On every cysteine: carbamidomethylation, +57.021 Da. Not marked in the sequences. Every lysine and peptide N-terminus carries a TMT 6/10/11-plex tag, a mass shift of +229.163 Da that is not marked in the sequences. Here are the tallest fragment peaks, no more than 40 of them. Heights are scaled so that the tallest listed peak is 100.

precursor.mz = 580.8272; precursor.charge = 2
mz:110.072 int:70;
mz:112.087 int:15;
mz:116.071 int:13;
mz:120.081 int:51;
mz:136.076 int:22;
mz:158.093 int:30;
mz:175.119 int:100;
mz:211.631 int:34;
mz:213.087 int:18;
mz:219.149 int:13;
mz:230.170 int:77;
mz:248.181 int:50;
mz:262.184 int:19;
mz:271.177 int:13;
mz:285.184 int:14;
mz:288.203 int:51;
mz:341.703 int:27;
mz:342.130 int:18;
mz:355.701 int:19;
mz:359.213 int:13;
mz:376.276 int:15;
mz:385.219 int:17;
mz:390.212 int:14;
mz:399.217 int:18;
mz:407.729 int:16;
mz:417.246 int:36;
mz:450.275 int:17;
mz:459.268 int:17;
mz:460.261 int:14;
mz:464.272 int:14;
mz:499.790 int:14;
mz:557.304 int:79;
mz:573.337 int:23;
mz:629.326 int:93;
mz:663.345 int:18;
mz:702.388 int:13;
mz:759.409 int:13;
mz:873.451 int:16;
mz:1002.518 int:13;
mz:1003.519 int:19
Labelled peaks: 112.087 = imm R-17, 158.093 = y(1)-17, 175.119 = y(1), 230.170 = cleaved tag, 271.177 = y(2)-17, 288.203 = y(2), 359.213 = b(1), 385.219 = y(3)-17, 459.268 = y(4), 460.261 = b(2), 702.388 = b(4), 759.409 = b(5), 873.451 = b(6)
Peptide call: ETLEGNLR
Estimated confidence: 99%
PTMs: only the fixed ones | Calculated mass: 1159.6400 Da | Precursor error: -0.1 ppm | Explained intensity: 34% | Cleavages seen: 6 of 7 | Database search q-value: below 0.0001 | Precursor neutral mass: 1159.640 Da | Residues the ladder does not order: L3-E4

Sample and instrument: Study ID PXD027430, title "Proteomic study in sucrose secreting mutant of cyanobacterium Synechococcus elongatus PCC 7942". The material is from Synechococcus elongatus PCC 7942 = FACHB-805. Sample conditions: strain: PCC 7942. Protein digestion was performed with trypsin. Acquired on Q Exactive HF.